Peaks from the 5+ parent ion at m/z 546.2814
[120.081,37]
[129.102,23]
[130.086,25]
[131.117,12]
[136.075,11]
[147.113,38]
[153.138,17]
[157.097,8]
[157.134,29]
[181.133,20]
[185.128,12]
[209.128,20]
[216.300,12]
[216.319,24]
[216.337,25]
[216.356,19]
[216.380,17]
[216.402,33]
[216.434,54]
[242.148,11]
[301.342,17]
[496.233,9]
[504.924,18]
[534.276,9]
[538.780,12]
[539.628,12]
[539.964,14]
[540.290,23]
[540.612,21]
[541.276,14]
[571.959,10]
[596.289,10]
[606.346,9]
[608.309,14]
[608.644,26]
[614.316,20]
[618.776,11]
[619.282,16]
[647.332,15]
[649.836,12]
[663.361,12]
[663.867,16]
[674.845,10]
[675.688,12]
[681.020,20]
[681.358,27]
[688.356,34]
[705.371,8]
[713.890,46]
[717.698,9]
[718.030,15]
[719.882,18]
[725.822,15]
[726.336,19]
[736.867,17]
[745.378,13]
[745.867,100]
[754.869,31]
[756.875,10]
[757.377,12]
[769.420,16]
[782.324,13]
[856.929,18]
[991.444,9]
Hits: {"LQESTQTVQSLHGSTRALGNSNRDK": "highly likely"}
Precursor error: +0.4 ppm; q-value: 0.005; Protein match: Serine/threonine-protein kinase MRCK beta (Cdc42bpb, Q7TT50); Protein positions: 461-485; Organism: Mus musculus; Stretches of unproven order: L1-Q2, E3-S4, T5-Q6, S10-L11, G13-D24
Assignments: 147.113 y1+, 688.356 y13++, 756.875 y14++, 504.924 y14+++, 856.929 y16++, 614.316 y17+++, 647.332 y18+++, 681.020 y19+++, 757.377 y21+++, 242.148 b2+, 129.102 y1-H2O+, 130.086 y1-NH3+, 681.358 y19+++ isotope

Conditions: This sample is of Mus musculus origin. Sample details: strain: C57BL/10J; extract: SDS lysate, MED FASP LysC and trypsin digest. The peptides result from digestion with trypsin. The instrument in this experiment was Q Exactive HF; ions were fragmented by HCD.